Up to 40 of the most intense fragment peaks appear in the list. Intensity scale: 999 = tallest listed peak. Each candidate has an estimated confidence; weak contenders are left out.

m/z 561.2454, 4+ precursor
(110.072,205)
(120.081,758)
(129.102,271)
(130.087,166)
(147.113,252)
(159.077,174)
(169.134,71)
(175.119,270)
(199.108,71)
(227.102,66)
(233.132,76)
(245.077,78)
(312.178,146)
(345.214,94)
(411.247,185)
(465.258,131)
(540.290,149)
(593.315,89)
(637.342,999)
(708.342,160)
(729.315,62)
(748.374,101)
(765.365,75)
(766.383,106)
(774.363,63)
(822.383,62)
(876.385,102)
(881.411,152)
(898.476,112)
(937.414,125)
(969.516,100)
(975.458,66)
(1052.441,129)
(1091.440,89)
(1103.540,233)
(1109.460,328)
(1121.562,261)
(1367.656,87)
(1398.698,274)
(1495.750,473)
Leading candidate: [Acetyl]-M[Oxidation]RPQQNGGDDGFDEPEVHR
Reliability: 90%
Mods: acetylation on the N-terminus and oxidation on M1
Calculated mass: 2240.9505 Da
Explained intensity: 44%
Bond coverage: 7 of 18
Observed mass: 2240.952 Da
Order taken from the database: M1-F12
Assigned peaks:
(110.072,205) "Imm-H"
(120.081,758) "Imm-F"
(129.102,271) "?"
(130.087,166) "?"
(147.113,252) "?"
(159.077,174) "?"
(169.134,71) "?"
(175.119,270) "y1"
(199.108,71) "int EP-CO"
(227.102,66) "int EP"
(233.132,76) "?"
(245.077,78) "int DE"
(312.178,146) "y2"
(345.214,94) "?"
(411.247,185) "y3"
(465.258,131) "?"
(540.290,149) "y4"
(593.315,89) "?"
(637.342,999) "y5"
(708.342,160) "?"
(729.315,62) "?"
(748.374,101) "y6-H2O"
(765.365,75) "?"
(766.383,106) "y6"
(774.363,63) "?"
(822.383,62) "?"
(876.385,102) "?"
(881.411,152) "y7"
(898.476,112) "?"
(937.414,125) "?"
(969.516,100) "?"
(975.458,66) "?"
(1052.441,129) "?"
(1091.440,89) "?"
(1103.540,233) "?"
(1109.460,328) "?"
(1121.562,261) "?"
(1367.656,87) "?"
(1398.698,274) "?"
(1495.750,473) "?"

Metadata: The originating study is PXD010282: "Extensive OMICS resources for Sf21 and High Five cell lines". The study covers Spodoptera frugiperda and Trichoplusia ni. Protease: trypsin. The software merged each recognised isotope cluster into one peak at charge 1.